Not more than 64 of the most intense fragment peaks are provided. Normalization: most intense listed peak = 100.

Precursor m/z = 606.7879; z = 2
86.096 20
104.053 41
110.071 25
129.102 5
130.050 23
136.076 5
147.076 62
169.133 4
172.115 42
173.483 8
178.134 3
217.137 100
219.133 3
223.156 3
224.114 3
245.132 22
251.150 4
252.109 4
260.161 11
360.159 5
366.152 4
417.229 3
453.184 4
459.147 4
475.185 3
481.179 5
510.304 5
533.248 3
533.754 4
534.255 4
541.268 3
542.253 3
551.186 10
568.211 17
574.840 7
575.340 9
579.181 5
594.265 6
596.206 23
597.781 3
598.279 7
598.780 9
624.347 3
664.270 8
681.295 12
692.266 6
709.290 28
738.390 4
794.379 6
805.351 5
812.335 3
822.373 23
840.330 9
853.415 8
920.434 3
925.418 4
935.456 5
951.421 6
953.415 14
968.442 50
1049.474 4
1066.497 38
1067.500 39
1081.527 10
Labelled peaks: L/I immonium at 86.096, M immonium at 104.053, H immonium at 110.071, y1-NH3 at 130.050, y1 at 147.076, a2 at 217.137, int HL-CO at 223.156, int NH-CO at 224.114, b2 at 245.132, int HL at 251.150, int NH at 252.109, y2 at 260.161, b3 at 360.159, int NNH at 366.152, int DDNN at 459.147, b4 at 475.185, int DNNH at 481.179, y4 at 510.304, b9(2+) at 533.754, b9(2+)+i at 534.255, y9(2+) at 541.268, precursor-H2O(2+) at 597.781, precursor-NH3(2+) at 598.279, precursor-NH3(2+)+i at 598.780, y5 at 624.347, y6 at 738.390, a7 at 812.335, b7 at 840.330, y7 at 853.415, a8 at 925.418, y8-NH3 at 951.421, b8 at 953.415, y8 at 968.442, b9-NH3 at 1049.474, b9 at 1066.497, b9+i at 1067.500, y9 at 1081.527
Leading candidate: MLDDNNHLIQ (99%)
Elemental formula: C50H81N15O18S | Monoisotopic mass: 1211.5605 Da | Precursor error: +0.6 ppm | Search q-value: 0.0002 | Species: Homo sapiens | Measured neutral mass: 1211.561 Da | Residues whose order the peaks leave open: none

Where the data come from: organism=Homo sapiens. The sample: run type: fraction series; strain: SK-N-MC expressing HLA-A*02:01; material: cells; health: Ewing sarcoma; treatment: interferon gamma; dose: 100 IU/mL; time: 24 h; extract: HLA class I peptides (bb7.2 immunoprecipitation); fraction: 5. The analysis was done without digesting the sample with a protease. Fragmentation by HCD; spectra measured on Orbitrap Fusion.